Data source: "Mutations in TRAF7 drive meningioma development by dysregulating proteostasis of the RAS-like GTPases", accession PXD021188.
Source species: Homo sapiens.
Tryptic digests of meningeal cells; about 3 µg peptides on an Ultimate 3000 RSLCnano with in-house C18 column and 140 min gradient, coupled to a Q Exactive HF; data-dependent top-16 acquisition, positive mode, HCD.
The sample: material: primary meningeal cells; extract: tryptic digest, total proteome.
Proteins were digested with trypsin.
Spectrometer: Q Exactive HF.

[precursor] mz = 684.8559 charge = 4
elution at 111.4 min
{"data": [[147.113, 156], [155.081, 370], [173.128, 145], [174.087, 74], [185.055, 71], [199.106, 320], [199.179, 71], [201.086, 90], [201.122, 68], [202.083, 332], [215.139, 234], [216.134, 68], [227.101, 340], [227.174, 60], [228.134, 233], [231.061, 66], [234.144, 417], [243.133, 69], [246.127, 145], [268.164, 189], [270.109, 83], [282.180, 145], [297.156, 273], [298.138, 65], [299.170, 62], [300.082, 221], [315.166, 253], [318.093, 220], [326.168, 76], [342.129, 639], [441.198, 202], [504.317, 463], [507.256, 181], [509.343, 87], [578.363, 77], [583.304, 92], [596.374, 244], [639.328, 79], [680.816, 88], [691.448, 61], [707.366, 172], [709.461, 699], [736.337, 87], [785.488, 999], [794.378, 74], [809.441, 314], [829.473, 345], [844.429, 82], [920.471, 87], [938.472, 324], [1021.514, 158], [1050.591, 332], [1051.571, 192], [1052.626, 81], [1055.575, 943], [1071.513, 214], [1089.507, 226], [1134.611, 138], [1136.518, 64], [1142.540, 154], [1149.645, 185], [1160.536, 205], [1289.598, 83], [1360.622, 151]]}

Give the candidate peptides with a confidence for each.
#1 KPALVSIPEDVVQAEAGGMHTVC[+57.0215]LSK (99%)

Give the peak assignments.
[(709.46, "b7"), (342.13, "int(PED)"), (234.14, "y2"), (1050.59, "b10"), (938.47, "b19-NH3²⁺"), (596.37, "b6"), (1089.51, "y10"), (1071.51, "y10-H2O"), (1160.54, "y11"), (441.20, "int(PEDV)"), (1149.65, "b11"), (507.26, "y4"), (707.37, "y6"), (147.11, "y1"), (1142.54, "y11-H2O"), (1360.62, "y13"), (282.18, "int(PAL)"), (680.82, "y13²⁺"), (736.34, "y14-NH3²⁺"), (509.34, "b5"), (1289.60, "y12"), (844.43, "y7"), (578.36, "b6-H2O"), (794.38, "y15²⁺"), (216.13, "y2-H2O"), (299.17, "int(VQA)"), (691.45, "b7-H2O")]

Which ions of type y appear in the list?
y1, y2, y4, y6, y7, y10, y11, y12, y13 and y15.